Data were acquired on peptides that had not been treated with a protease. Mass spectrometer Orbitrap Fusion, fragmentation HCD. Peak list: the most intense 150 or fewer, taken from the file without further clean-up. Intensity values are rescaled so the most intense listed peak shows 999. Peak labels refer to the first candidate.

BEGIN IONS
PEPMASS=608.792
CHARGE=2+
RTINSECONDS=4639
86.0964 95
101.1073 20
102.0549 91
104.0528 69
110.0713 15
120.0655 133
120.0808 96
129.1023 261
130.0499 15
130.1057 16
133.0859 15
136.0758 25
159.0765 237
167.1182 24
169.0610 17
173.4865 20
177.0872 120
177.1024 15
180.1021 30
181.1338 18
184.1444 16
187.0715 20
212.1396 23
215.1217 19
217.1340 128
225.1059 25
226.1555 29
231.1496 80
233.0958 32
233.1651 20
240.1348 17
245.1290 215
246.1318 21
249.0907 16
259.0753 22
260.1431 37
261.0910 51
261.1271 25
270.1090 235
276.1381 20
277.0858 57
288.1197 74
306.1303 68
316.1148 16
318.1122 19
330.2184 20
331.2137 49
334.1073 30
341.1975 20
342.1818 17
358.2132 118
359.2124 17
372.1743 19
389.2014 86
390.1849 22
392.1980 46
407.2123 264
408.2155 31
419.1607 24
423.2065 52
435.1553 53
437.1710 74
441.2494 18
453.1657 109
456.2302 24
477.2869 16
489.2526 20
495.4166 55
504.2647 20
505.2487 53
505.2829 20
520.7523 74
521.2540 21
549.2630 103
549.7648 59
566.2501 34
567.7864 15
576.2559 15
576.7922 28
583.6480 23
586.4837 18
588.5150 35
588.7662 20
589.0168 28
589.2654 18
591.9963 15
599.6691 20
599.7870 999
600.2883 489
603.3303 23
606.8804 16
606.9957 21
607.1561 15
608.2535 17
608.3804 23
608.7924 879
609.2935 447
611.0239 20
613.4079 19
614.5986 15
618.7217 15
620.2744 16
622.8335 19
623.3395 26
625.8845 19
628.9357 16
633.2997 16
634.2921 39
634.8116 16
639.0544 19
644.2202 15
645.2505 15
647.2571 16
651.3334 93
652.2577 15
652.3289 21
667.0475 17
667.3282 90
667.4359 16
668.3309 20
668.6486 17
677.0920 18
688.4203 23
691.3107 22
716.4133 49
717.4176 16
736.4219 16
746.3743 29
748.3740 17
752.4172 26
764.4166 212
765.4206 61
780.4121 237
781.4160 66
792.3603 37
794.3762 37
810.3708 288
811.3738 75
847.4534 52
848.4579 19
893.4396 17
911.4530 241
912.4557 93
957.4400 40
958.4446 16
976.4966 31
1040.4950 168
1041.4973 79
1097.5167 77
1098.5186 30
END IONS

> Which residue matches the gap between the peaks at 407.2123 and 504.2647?
The difference is 97.0524, which corresponds to proline (P), residue mass 97.0528.

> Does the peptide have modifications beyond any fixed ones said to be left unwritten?
Yes. Mods: oxidation on M7.

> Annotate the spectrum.
precursor-H2O++ 599.7870 | precursor++ 608.7924 | precursor-H2O++ 13C 600.2883 | precursor++ 13C 609.2935 | y7 810.3708 | b3 407.2123 | b7 911.4530 | y2-H2O 159.0765 | internal FP 245.1290 | b6 764.4166 | b8 1040.4950 | y1 120.0655 | internal FP-CO 217.1340 | y2 177.0872 | internal PFI 358.2132 | y4 453.1657 | b9++ 549.2630 | Imm-F 120.0808 | Imm-L/I 86.0964 | b7 13C 912.4557 | b5 651.3334 | y1-H2O 102.0549 | b3-H2O 389.2014 | b8 13C 1041.4973 | b9 1097.5167 | y7 13C 811.3738 | b8++ 520.7523 | y3-H2O 288.1197 | Imm-M 104.0528 | y3 306.1303 | b6 13C 765.4206 | b9++ 13C 549.7648 | internal M(ox)E 277.0858 | internal PFIM(ox) 505.2487 | y4-H2O 435.1553 | b7-CH4SO 847.4534 | internal FPF 392.1980 | y8 957.4400 | internal PFIM(ox)E 634.2921 | b2 260.1431 | y7-H2O 792.3603 | y5 566.2501 | b8-CH4SO 976.4966 | b3 13C 408.2155 | internal M(ox)EG 334.1073 | b9 13C 1098.5186 | y7-CH4SO 746.3743 | precursor-CH4SO++ 576.7922 | a5 623.3395 | internal IM(ox) 261.1271 | b7++ 456.2302 | b3-NH3 390.1849 | internal PFIM(ox)EG 691.3107 | internal M(ox)E-H2O 259.0753 | internal FP 13C 246.1318 | b8++ 13C 521.2540 | b4 504.2647 | a1 101.1073 | internal EG 187.0715 | internal FPFI 505.2829 | b7-CH4SO 13C 848.4579 | internal EG-H2O 169.0610 | b7-H2O 893.4396 | internal M(ox)E-CO 249.0907 | a6 736.4219 | y8 13C 958.4446

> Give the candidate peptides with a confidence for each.
* KMFPFIM(ox)EGT, probability 99%

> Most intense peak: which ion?
The signal at m/z 599.7870 corresponds to precursor-H2O++, namely the whole peptide after loss of water.

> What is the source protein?
Cytoskeleton-associated protein 5 (CKAP5, Q14008), residues 1324 to 1333.

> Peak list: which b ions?
b2, b3, b4, b5, b6, b7, b8 and b9.

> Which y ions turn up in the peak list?
y1, y2, y3, y4, y5, y7 and y8.